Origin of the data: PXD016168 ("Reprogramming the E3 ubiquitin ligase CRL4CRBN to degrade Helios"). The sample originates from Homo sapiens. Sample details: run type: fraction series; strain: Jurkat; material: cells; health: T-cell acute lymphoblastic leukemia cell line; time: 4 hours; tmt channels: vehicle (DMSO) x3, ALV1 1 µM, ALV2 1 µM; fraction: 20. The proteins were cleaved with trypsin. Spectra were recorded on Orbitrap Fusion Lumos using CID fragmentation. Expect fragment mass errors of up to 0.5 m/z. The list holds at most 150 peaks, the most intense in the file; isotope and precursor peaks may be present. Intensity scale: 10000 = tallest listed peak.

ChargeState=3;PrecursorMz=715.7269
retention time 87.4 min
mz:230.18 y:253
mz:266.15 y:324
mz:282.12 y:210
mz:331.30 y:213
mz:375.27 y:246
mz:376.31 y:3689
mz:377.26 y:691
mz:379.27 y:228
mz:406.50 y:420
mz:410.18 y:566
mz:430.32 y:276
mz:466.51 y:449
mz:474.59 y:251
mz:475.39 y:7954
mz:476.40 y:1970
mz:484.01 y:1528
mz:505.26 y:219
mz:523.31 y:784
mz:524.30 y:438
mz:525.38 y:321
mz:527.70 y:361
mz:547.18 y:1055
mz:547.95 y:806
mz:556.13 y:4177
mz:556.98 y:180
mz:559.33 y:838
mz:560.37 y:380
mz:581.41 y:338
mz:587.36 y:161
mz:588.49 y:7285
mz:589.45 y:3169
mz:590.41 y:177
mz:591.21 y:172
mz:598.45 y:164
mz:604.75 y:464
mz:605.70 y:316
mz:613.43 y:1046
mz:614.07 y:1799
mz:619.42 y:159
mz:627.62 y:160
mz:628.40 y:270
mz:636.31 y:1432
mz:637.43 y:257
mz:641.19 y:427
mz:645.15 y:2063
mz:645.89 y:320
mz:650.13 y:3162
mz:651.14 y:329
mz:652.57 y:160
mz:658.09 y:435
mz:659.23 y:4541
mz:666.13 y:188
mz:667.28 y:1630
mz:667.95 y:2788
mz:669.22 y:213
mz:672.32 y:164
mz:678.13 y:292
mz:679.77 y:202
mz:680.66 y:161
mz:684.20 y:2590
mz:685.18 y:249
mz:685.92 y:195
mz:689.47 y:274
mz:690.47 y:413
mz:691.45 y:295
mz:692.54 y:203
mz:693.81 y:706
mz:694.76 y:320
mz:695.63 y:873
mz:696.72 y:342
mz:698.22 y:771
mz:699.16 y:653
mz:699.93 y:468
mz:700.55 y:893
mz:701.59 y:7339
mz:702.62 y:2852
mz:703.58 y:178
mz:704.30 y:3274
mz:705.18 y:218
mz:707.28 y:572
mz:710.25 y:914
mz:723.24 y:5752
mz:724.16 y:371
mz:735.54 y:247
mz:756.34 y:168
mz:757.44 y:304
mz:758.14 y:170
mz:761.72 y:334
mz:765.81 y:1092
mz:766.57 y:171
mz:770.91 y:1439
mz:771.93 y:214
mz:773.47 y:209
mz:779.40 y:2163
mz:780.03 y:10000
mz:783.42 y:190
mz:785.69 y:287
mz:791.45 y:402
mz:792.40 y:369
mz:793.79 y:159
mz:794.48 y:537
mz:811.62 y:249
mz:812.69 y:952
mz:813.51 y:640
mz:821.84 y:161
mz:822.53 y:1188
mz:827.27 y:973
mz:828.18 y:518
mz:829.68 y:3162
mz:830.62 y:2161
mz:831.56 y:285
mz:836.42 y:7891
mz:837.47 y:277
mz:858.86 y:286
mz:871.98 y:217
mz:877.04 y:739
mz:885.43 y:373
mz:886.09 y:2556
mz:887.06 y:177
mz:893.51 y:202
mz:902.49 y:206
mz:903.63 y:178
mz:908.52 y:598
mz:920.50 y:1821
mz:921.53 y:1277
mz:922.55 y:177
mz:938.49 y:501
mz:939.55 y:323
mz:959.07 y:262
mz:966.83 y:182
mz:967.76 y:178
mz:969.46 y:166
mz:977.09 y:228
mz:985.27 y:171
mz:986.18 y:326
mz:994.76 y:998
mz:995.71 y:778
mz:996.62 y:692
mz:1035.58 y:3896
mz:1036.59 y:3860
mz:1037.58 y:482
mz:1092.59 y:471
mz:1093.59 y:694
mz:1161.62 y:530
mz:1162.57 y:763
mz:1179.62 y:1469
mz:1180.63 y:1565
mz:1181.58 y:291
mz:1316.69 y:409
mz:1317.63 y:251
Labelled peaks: 376.31 is y1 +K[TMT6plex], 475.39 is y2 +V, 588.49 is y3 +I, 701.59 is y4 +L, 829.68 is y5 +Q, 484.01 is y6^2+ +H, 556.13 is y8^2+ +GS, 613.43 is y9^2+ +N[Deamidated], 331.30 is b1 +[TMT6plex]-T, 430.32 is b2 +V, 559.33 is b3 +E, 690.47 is b4 +M, 791.45 is b5 +T, 920.50 is b6 +E, 1035.58 is b7 +N[Deamidated], 1092.59 is b8 +G, 1179.62 is b9 +S, 1316.69 is b10 +H, 659.23 is b10^2+, 723.24 is b11^2+ +Q, 779.40 is b12^2+ +L, 811.62 is y5-H2O, 812.69 is y5-NH3, 773.47 is b5-H2O, 902.49 is b6-H2O, 1161.62 is b9-H2O, 547.18 is b8^2+ or y8-H2O^2+, 377.26 is y1 13C, 476.40 is y2 13C, 560.37 is b3 13C, 589.45 is y3 13C, 702.62 is y4 13C, 813.51 is y5-NH3 13C, 830.62 is y5 13C, 921.53 is b6 13C, 1317.63 is b10 13C
Possible identities:
- [TMT6plex]-TVEMTEN[Deamidated]GSHQLIVK[TMT6plex] (0.98)
Modified residues: a TMT 6/10/11-plex tag on the N-terminus, deamidation on N7 and a TMT 6/10/11-plex tag on K15
Formula: C87[13C]8H159N21[15N]2O30S
Calculated mass: 2144.1553 Da
Intensity explained: 47%
Backbone bonds with an ion: 14 of 14
Protein match: Rho guanine nucleotide exchange factor 6 (ARHGEF6, Q15052)
Protein positions: 152-166
Observed mass: 2144.159 Da